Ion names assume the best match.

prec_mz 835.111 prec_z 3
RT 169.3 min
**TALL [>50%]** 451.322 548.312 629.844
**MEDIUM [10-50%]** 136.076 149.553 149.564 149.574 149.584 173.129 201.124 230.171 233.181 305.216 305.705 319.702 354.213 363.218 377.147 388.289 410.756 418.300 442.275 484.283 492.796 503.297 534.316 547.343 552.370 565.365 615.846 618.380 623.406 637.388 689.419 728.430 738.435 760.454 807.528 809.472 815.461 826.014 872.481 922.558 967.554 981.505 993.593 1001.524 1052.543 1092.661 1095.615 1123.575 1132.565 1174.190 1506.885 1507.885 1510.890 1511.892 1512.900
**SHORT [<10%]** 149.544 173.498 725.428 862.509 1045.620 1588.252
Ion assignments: 136.076 (Imm-Y) | 305.216 (tag ion) | 319.702 (b3^2) | 354.213 (b4-H2O^2) | 363.218 (b4^2) | 410.756 (b5-H2O^2) | 442.275 (b1) | 451.322 (y1) | 484.283 (b6^2) | 548.312 (b7^2) | 565.365 (y2) | 629.844 (b8^2) | 725.428 (b4) | 728.430 (y3) | 815.461 (y4) | 872.481 (y5) | 967.554 (b6) | 1001.524 (y6) | 1095.615 (b7) | 1132.565 (y7)
Best candidate: [TMTpro]-HPVSLEQYLMEGSYNK[TMTpro]
Confidence: confident
Modified residues: a TMTpro tag on the N-terminus and a TMTpro tag on K16
Elemental formula: C100[13C]14H177N23[15N]4O33S
Explained intensity: 41%
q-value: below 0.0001
From protein: 26S proteasome non-ATPase regulatory subunit 8 (Psmd8, Q9CX56)
Organism: Mus musculus

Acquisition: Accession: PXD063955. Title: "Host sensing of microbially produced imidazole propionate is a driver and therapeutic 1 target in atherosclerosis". The sample is from Mus musculus. The proteins underwent trypsin digestion. MS instrument: Orbitrap Fusion | fragmentation: HCD.